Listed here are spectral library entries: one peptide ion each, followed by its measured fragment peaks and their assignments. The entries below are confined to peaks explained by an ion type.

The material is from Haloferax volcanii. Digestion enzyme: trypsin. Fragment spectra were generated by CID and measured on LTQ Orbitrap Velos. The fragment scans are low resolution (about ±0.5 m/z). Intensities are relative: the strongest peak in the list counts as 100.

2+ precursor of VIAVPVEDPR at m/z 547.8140
175.09 1 y1
185.16 4 a2
213.14 6 b2
272.18 15 y2
284.16 16 b3
355.25 15 a4
356.66 2 y6^2+
383.29 25 b4
712.41 100 y6
811.48 6 y7
823.46 22 b8
882.49 18 y8
Certainty: very high

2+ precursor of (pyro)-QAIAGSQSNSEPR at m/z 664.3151
272.07 54 y2
296.15 15 b3
367.19 18 b4
401.26 22 y3
424.17 16 b5
488.21 7 y4
493.21 9 b6-H2O
507.89 46 y10-H2O^2+
511.27 11 b6
516.74 79 y10^2+
573.30 16 y11^2+
602.36 22 y5
639.32 10 b7
655.12 100 p-H2O^2+
672.30 7 y6-NH3
689.34 37 y6
726.36 19 b8
800.45 7 y7-NH3
817.48 15 y7
840.41 13 b9
886.48 7 y8-H2O
887.48 8 y8-NH3
904.41 20 y8
927.52 23 b10
961.44 39 y9
1038.47 32 b11-H2O
1039.37 11 b11-H2O iso1
1056.50 33 b11
Certainty: very high

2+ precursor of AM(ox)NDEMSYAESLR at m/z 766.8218
375.16 36 y3
448.15 19 b4
504.30 48 y4
505.35 9 y4 iso1
575.30 76 y5
576.35 15 y5 iso1
577.13 18 b5
691.25 14 b6-NH3
708.22 31 b6
709.19 14 b6 iso1
738.40 62 y6
739.45 23 y6 iso1
825.46 100 y7
826.41 41 y7 iso1
940.25 14 b8-H2O
941.39 16 b8-NH3
956.51 93 y8
957.53 29 y8 iso1
1011.39 9 b9-H2O
1012.35 9 b9-NH3
1029.39 9 b9
1085.52 46 y9
1086.51 24 y9 iso1
1158.44 33 b10
1159.52 14 b10 iso1
1200.46 20 y10
1201.51 11 y10 iso1
1314.58 79 y11
1315.60 38 y11 iso1
Certainty: very high

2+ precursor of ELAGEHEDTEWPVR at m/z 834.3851
557.31 20 y4
558.42 7 y4 iso1
584.86 11 y9^2+
619.42 4 b6-H2O
713.62 16 y12^2+
748.34 3 b7-H2O
787.51 7 y6
825.59 100 p-H2O^2+
863.50 6 b8-H2O
902.60 6 y7
1031.58 9 y8
1032.64 5 y8 iso1
1093.57 9 b10-H2O
1111.50 13 b10
1112.54 4 b10 iso1
1168.66 13 y9
1169.63 10 y9 iso1
Certainty: very high

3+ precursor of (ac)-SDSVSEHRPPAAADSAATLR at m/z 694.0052
314.06 12 b3-H2O
332.04 5 b3
431.09 3 b4
500.20 2 b5-H2O
550.75 10 y16^3+
570.96 27 y12^2+
603.50 3 b11^2+
612.88 39 y18^3+
618.32 13 y6
619.36 5 y6 iso1
639.02 7 b12^2+
649.01 24 y13^2+
651.17 10 y19^3+
674.36 5 b13^2+
717.56 39 y14^2+
732.07 11 b14^2+
733.46 4 y7
734.40 2 y7 iso1
775.44 3 b15^2+
782.14 17 y15^2+
784.19 3 b7
804.51 4 y8
825.63 100 y16^2+
846.41 4 b17^2+
875.22 18 y17^2+ or y9
918.68 5 y18^2+
940.51 13 b8
941.39 8 b8 iso1
1140.62 4 y12
Certainty: very high